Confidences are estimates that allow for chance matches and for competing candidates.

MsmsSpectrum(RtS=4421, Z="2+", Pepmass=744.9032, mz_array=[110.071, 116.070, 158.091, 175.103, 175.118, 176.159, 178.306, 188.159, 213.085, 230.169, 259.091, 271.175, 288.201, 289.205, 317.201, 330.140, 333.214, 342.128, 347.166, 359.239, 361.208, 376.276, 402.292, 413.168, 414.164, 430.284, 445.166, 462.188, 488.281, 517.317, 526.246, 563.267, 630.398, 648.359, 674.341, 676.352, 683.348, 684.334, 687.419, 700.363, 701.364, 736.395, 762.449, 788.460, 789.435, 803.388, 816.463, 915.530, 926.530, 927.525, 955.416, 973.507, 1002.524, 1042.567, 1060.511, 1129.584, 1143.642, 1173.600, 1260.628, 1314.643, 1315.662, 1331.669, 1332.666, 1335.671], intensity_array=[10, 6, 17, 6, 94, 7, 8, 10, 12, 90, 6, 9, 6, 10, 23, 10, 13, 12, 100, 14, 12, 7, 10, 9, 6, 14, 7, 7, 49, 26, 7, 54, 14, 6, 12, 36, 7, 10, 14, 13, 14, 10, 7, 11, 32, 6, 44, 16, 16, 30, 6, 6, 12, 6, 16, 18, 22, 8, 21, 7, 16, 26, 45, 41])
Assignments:
ion	m/z
y1-NH3	158.091
y1	175.118
whole tag	230.169
y2-NH3	271.175
y2	288.201
a1	333.214
int PDE	342.128
y3	359.239
b1	361.208
int PDEA	413.168
y4	488.281
int PDEAL	526.246
b3	563.267
a4	648.359
b4	676.352
y6	700.363
b5	789.435
y8	926.530
Candidate: (tmt)-MSDLIPDEALR
Estimated probability: 90%
Chemical formula: C61[13C]4H110N15[15N]O21S | Monoisotopic mass: 1487.7857 Da | Mass error: +4.1 ppm | Cleavages seen: 8 of 10 | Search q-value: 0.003 | From protein: E3 SUMO-protein ligase NSE2 (Nsmce2, Q91VT1) | Location: 222-232 | Protein's organism: Mus musculus | Order not fixed by the main ion series: S2-D3, P6-D7
Probably co-isolated: (tmt)-SLSLGEVLDGDR, 2+, precursor 745.41. Ions: y3 347.166, b2 430.284, b3 517.317, b4 630.398, y6 674.341, b5 687.419, y7 803.388, b6 816.463, b7 915.530, b9 1143.642, y11 1173.600

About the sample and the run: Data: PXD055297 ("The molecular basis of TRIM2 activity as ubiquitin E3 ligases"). Species listed for the study: Homo sapiens and Mus musculus. Experimental condition: method: TMT isobaric labelling, high pH reversed-phase fractionation, nanoLC-MS/MS DDA; fraction: fraction 10. Proteins were subjected to digestion with trypsin. The fragmentation method was HCD.